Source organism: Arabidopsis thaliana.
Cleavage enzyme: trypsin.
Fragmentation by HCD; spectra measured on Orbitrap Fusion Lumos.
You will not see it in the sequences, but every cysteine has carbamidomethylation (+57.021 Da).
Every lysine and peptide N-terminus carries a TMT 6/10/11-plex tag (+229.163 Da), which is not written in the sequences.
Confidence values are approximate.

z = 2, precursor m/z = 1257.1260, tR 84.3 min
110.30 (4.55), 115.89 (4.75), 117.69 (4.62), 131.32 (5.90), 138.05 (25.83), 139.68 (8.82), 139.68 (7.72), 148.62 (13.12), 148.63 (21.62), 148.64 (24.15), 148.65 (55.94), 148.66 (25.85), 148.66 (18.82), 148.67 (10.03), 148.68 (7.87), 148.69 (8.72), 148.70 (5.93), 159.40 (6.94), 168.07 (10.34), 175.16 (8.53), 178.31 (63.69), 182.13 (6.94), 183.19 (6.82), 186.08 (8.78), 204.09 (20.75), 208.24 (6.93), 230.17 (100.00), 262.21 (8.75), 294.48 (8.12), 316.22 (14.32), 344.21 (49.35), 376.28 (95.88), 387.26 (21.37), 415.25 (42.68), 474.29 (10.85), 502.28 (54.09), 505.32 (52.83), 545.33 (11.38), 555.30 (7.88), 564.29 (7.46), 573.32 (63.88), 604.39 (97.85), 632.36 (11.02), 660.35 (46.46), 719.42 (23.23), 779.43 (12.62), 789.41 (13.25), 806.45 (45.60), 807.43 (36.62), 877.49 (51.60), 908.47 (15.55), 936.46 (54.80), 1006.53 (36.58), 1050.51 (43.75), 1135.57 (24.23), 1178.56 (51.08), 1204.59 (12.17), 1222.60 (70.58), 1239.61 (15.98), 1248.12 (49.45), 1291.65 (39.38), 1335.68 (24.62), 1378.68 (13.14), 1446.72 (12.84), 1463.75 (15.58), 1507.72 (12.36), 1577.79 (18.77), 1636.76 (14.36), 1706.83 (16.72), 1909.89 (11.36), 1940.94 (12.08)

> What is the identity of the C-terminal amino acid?
That is lysine (K).

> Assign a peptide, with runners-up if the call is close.
NASASFENQLSEEASDVEK (very strong)

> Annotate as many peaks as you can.
whole tag	230.17
a1	316.22
b1	344.21
y1	376.28
a2	387.26
b2	415.25
a3	474.29
b3	502.28
y2	505.32
a4	545.33
b4-18	555.30
b4	573.32
y3	604.39
a5	632.36
b5	660.35
y4	719.42
a6	779.43
y5	806.45
b6	807.43
y6	877.49
a7	908.47
b7	936.46
y7	1006.53
b8	1050.51
y8	1135.57
b9	1178.56
y9-18	1204.59
y9	1222.60
prec-18^2+	1248.12
b10	1291.65
y10	1335.68
b11	1378.68
y11-17	1446.72
y11	1463.75
b12	1507.72
y12	1577.79
b13	1636.76
y13	1706.83
y15	1940.94

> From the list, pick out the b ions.
b1, b2, b3, b4, b5, b6, b7, b8, b9, b10, b11, b12 and b13.